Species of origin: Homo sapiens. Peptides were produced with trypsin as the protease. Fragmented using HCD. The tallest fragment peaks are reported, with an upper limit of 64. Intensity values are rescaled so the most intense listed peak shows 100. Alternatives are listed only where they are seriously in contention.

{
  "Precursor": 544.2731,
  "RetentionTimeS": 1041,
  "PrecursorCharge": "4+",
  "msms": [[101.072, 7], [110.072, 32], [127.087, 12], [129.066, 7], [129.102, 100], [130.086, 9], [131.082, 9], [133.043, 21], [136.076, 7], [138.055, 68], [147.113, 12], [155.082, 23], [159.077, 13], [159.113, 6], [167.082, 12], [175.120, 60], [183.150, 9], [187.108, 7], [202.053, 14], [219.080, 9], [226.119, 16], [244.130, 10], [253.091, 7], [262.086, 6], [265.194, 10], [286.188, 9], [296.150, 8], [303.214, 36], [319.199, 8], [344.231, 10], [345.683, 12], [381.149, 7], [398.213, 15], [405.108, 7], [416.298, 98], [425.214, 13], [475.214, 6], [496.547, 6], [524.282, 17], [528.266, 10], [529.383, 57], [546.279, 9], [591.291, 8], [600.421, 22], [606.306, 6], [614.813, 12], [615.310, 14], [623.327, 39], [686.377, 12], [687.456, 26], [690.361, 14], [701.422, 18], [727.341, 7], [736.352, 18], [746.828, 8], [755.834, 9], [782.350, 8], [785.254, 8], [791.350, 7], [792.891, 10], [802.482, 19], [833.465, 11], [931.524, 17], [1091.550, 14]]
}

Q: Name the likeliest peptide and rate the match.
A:
- AM(ox)KDKLGADHC(cam)EDSAILKR (almost certain)

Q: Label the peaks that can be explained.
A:
int GA-CO: 101.07
imm. H: 110.07
int GA: 129.07
int SA-CO: 131.08
imm. C(cam): 133.04
b2-CH4SO: 155.08
int SA: 159.08
y1: 175.12
b2: 219.08
int KD: 244.13
int DH: 253.09
y4++: 265.19
y2-NH3: 286.19
y2: 303.21
y6++: 344.23
int C(cam)ED: 405.11
y3: 416.30
b13+++: 496.55
y4: 529.38
y9++: 546.28
y5: 600.42
y10-NH3++: 606.31
y10++: 614.81
y10++ iso1: 615.31
y6: 687.46
y13-H2O++: 727.34
y13++: 736.35
y14++: 792.89
y7: 802.48
y8: 931.52
y9: 1091.55

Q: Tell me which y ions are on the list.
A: y1, y2, y3, y4, y5, y6, y7, y8, y9, y10, y13 and y14.